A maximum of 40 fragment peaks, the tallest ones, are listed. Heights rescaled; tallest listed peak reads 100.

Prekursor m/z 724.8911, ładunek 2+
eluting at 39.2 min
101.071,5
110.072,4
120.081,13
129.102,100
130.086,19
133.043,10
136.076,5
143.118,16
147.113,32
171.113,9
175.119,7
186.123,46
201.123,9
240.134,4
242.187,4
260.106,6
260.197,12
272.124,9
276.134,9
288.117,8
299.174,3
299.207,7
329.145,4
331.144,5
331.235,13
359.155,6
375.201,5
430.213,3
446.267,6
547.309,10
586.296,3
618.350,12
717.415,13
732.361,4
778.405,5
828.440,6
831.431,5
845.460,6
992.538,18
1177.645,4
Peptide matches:
  [Carbamyl]-DLGKFQVATDALK (prob. 0.99)
Modified residues: carbamylation on the N-terminus
Theoretical neutral mass: 1447.7671 Da
From protein: Nuclear mitotic apparatus protein 1 (NUMA1, Q14980)
Residues: 1696-1708
Organism: Homo sapiens
Neutral mass: 1447.768 Da
Order taken from the database: D1-L2
Ions assigned:
Imm-Q: 101.071
Imm-F: 120.081
y1-H2O: 129.102
y1-NH3: 130.086
int LG-CO: 143.118
y1: 147.113
int LG: 171.113
int GK: 186.123
y2-H2O: 242.187
y2: 260.197
b2: 272.124
int FQ: 276.134
int ATD: 288.117
int QVA: 299.174
int LGK: 299.207
b3: 329.145
y3: 331.235
int ATDA: 359.155
int FQV: 375.201
y4: 446.267
y5: 547.309
b5-H2O: 586.296
y6: 618.350
y7: 717.415
b6: 732.361
y8-NH3: 828.440
b7: 831.431
y8: 845.460
y9: 992.538
y11: 1177.645

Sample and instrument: Derived from Homo sapiens. Recorded for this sample: material: lung tissue; clinical group: lung squamous cell carcinoma tumor; method: label-free LC-MS/MS, Q Exactive, basic reversed-phase fractionation; fraction: bRPLC fraction 08. Peptides were produced with trypsin as the protease. Fragment ions were generated by HCD.